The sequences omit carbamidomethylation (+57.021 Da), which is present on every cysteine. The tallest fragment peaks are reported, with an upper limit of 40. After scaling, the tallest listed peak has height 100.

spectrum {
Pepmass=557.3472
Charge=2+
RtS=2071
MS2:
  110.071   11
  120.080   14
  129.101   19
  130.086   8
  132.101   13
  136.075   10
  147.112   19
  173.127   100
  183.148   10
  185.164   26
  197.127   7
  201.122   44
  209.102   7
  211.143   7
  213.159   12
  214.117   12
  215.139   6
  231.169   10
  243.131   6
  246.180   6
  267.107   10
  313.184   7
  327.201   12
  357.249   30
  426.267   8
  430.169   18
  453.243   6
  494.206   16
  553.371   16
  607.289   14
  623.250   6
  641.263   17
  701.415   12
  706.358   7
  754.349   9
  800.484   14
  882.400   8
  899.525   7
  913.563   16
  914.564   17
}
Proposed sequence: TVIVNVIEVK (high, 99%)
Modifications: none
Molecular formula: C51H92N12O15
Error: -0.6 ppm
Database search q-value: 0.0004
Observed mass: 1112.680 Da
Residues the ladder does not order: T1-V2, N5-E8
Peak labels: 129.101 (y1-H2O); 130.086 (y1-NH3); 147.112 (y1); 173.127 (a2); 201.122 (b2); 246.180 (y2); 313.184 (int(VNV)); 327.201 (int(IVN)); 426.267 (int(VIVN)); 701.415 (y6); 800.484 (y7); 913.563 (y8); 914.564 (y8 isotope)
Further peaks fit a co-eluting peptide: GHNNAIVEATIPVPIK (3+), giving 357.249 (y3); 494.206 (b5); 553.371 (y5); 607.289 (b6); 706.358 (b7)

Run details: The sample: organism: human gut metagenome; material: feces (ex vivo cultured gut microbiota). Peptides were produced with trypsin as the protease. Peptides were fragmented with HCD and the spectra were recorded on Orbitrap Exploris 480.